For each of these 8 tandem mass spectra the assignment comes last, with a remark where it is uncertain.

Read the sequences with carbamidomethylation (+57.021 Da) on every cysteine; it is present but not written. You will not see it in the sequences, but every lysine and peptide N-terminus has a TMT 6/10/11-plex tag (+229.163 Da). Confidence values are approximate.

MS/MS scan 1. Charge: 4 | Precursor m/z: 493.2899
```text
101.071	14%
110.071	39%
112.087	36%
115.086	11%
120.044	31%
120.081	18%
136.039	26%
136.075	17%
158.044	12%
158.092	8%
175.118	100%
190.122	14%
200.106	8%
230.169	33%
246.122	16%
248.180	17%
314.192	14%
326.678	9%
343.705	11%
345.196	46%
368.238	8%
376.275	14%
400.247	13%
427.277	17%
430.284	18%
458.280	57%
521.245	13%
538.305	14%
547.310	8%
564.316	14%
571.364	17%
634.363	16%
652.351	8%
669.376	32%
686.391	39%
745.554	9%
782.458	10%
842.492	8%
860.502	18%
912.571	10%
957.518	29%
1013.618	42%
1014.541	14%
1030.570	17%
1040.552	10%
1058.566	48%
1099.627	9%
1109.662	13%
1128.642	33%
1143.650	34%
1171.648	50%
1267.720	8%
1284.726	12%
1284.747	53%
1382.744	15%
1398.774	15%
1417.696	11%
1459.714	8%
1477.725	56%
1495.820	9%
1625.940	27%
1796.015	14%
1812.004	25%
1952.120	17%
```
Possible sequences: not identified

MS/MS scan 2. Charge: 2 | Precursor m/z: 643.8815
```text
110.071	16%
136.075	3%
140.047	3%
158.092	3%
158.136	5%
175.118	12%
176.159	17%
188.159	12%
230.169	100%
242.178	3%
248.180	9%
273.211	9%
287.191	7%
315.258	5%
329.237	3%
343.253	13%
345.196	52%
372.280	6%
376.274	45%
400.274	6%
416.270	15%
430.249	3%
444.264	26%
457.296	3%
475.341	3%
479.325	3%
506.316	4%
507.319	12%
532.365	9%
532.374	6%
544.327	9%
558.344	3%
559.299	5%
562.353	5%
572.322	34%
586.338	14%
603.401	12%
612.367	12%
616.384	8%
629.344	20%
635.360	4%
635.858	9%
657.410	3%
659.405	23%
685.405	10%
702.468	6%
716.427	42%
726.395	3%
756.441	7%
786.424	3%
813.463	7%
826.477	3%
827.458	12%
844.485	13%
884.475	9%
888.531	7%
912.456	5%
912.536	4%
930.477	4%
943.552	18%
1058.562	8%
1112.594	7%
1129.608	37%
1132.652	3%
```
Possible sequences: unassigned

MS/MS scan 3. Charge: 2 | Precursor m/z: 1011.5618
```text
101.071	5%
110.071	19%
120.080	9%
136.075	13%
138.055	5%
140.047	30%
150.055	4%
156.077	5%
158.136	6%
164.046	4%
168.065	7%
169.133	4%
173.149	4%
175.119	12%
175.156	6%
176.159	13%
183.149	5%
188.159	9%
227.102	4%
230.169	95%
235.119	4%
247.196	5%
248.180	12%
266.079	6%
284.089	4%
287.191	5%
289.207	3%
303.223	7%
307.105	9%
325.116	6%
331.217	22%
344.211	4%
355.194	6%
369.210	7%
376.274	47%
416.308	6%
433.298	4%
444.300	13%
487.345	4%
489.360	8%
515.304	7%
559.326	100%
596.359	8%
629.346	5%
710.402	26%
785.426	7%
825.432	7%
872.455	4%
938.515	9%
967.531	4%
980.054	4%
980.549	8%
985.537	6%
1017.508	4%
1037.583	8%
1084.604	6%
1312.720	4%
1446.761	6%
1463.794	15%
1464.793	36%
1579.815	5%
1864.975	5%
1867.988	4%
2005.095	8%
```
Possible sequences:
1. TIDPESIVLDNGYK (confidence 99%)
Modifications: only the fixed ones
Peak identities:
136.075,Y immonium
227.102,PE internal
230.169,intact tag
303.223,a_1
331.217,b_1
376.274,y_1
416.308,a_2
444.300,b_2
559.326,b_3
596.359,y_3
710.402,y_4
785.426,b_5
825.432,y_5
872.455,b_6
938.515,y_6
967.531,b_7-H2O
985.537,b_7
1037.583,y_7
1084.604,b_8
1312.720,b_10
1446.761,y_11-NH3
1463.794,y_11

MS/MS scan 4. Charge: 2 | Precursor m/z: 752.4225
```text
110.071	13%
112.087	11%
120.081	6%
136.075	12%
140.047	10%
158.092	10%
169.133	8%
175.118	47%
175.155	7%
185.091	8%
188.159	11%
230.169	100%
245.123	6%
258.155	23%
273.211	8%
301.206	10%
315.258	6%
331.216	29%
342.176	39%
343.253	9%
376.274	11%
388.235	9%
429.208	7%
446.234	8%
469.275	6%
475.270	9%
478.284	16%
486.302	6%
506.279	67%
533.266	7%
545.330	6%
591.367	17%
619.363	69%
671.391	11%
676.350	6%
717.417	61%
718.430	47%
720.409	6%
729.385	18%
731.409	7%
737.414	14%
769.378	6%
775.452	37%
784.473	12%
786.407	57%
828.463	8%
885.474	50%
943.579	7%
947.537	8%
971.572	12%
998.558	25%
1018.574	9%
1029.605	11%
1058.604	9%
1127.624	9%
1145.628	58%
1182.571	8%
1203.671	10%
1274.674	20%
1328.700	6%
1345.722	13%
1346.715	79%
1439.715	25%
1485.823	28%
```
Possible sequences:
1. EFIVGPVSSPSR (confidence 99%)
Modifications: only the fixed ones
Peak identities:
112.087,R-NH3 immonium
120.081,F immonium
158.092,y_1-NH3
175.118,y_1
185.091,SP internal
230.169,intact tag
245.123,y_2-NH3
331.216,a_1
342.176,y_3-NH3
429.208,y_4-NH3
446.234,y_4
478.284,a_2
506.279,b_2
533.266,y_5
591.367,a_3
619.363,b_3
718.430,b_4
729.385,y_7
769.378,y_8-NH3
775.452,b_5
786.407,y_8
885.474,y_9
943.579,a_7
971.572,b_7
998.558,y_10
1058.604,b_8
1127.624,b_9-H2O
1145.628,b_9

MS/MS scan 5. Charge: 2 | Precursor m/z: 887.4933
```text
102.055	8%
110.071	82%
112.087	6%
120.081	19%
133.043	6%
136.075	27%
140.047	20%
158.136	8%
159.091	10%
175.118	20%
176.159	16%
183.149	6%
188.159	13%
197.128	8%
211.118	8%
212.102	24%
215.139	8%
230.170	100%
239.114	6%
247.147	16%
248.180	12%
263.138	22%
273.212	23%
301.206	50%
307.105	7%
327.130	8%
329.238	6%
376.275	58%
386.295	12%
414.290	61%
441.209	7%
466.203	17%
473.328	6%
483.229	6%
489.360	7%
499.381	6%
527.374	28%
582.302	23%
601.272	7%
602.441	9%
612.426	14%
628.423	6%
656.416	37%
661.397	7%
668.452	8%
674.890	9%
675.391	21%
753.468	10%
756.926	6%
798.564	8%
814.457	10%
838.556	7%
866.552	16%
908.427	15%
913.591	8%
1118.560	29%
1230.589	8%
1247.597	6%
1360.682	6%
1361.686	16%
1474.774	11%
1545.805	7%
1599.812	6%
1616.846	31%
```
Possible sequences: not identified

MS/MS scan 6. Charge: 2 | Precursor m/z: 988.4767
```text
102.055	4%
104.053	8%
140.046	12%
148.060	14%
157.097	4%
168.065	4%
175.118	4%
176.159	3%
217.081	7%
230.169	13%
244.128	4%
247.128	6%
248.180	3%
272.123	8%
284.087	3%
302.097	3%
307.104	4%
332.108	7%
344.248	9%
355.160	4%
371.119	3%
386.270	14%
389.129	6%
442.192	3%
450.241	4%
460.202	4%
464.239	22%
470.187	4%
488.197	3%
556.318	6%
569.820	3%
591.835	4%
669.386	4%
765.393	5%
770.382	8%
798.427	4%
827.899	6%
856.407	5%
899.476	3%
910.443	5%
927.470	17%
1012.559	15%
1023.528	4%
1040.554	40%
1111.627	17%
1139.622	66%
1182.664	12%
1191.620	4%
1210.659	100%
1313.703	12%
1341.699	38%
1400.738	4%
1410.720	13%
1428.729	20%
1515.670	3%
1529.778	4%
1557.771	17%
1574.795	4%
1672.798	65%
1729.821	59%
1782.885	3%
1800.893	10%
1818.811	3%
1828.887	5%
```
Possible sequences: no confident match

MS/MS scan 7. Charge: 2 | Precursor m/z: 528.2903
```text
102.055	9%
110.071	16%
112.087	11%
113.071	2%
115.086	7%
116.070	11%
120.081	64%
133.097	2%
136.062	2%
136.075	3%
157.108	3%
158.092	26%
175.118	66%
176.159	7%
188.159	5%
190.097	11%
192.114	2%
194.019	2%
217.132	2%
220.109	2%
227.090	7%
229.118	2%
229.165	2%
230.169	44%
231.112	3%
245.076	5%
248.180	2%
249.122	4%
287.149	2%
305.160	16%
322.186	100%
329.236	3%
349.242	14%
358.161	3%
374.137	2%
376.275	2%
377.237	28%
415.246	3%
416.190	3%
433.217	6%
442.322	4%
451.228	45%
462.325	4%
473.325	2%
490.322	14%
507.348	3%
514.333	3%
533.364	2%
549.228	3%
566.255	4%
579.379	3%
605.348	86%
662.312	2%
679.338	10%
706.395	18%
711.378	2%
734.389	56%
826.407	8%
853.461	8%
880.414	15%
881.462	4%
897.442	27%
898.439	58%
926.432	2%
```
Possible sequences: no confident match

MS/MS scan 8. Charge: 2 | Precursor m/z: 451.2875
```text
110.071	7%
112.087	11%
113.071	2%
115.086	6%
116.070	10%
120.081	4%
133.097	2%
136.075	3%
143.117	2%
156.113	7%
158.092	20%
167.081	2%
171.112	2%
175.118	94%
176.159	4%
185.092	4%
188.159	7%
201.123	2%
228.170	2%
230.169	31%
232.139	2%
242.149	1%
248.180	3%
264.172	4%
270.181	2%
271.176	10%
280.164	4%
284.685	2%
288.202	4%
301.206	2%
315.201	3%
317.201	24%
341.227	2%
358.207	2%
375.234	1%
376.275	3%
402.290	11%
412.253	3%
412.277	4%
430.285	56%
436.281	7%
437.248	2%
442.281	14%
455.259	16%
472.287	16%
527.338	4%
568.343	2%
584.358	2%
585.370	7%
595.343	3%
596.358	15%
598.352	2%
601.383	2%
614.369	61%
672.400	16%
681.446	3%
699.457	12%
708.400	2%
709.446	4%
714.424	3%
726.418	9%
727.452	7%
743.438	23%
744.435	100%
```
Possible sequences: no peptide assigned

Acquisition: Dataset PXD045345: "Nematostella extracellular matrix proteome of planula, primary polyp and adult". Source species: Nematostella vectensis. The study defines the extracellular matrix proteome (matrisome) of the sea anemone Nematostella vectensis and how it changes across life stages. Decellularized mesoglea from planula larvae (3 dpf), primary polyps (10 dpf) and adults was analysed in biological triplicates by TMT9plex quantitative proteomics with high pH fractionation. The digest was prepared with trypsin. What were the spectra measured on? Q Exactive.